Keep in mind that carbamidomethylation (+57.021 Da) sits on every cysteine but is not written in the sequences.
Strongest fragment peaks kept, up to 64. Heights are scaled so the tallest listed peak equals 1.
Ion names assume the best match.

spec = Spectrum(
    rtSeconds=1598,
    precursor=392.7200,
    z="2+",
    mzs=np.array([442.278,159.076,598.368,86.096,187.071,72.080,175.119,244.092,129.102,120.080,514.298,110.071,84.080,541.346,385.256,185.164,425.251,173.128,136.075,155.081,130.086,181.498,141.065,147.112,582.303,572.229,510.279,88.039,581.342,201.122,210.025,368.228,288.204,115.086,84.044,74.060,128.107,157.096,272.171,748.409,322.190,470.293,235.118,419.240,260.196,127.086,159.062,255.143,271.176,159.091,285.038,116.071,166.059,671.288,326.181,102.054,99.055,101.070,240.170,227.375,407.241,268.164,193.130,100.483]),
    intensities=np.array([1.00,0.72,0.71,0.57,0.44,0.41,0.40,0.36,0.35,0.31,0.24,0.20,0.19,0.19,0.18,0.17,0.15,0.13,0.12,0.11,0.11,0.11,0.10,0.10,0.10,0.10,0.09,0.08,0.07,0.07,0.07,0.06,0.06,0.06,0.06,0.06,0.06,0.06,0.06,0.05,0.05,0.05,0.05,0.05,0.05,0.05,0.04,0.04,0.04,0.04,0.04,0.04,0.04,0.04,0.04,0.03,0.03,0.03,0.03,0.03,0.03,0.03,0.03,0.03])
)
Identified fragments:
imm V: 72.080
imm L/I: 86.096
a1: 88.039
int(GP-CO): 127.086
int(GV-CO): 129.102
int(GP): 155.081
int(GV): 157.096
a2: 159.076
y1: 175.119
b2: 187.071
b3: 244.092
int(GPL): 268.164
y5++: 271.176
y2: 288.204
y3-NH3: 368.228
y3: 385.256
y4-NH3: 425.251
y4: 442.278
y5: 541.346
y6-NH3: 581.342
y6: 598.368
Best match: DAGVGPLR (prob. 0.99)
Theoretical neutral mass: 783.4239 Da | Bonds covered: 6 of 7 | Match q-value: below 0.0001 | Source protein: Chaperonin GroS protein (TGME49_273960, S8EZ13) | Precursor neutral mass: 783.425 Da

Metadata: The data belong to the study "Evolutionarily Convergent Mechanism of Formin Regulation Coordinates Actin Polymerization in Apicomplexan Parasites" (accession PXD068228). The sample was sourced from Toxoplasma gondii ME49. Recorded for this sample: strain: ME49; extract: in-gel tryptic digest. The sample was digested using trypsin. The experiment used Orbitrap Eclipse as its mass spectrometer.